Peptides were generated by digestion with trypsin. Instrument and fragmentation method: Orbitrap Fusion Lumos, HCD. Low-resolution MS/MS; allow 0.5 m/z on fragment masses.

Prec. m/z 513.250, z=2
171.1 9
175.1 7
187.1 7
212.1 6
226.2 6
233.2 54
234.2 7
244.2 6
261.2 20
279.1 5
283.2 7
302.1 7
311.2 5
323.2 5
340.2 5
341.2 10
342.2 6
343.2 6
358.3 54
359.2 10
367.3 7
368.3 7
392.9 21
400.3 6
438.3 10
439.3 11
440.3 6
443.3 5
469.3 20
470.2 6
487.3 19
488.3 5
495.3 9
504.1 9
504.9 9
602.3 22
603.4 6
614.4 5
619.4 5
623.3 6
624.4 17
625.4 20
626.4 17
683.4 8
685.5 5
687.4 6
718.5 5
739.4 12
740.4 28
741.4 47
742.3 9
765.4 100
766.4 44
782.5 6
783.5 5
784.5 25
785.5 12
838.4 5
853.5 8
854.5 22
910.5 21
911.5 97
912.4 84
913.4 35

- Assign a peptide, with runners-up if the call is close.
  1. IFYDEPNK, very high

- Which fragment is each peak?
  765.4: y(6)
912.4: y(7)
233.2: a(2)
358.3: y(3)
766.4: y(6) 13C
913.4: y(7) 13C
602.3: y(5)
469.3: y(4)-H2O
261.2: y(2) or b(2)
487.3: y(4)
359.2: y(3) 13C
341.2: y(3)-NH3
504.1: prec-H2O²⁺
603.4: y(5) 13C
340.2: y(3)-H2O
488.3: y(4) 13C

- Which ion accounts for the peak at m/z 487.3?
  The ion y(4) gives the peak at m/z 487.3; it corresponds to the last 4 residues (EPNK), charge 1+.

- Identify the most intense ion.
  The peak at m/z 765.4 is assigned to y(6), which represents the last 6 residues (YDEPNK), charge 1+.

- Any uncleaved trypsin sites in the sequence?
  The peptide contains none.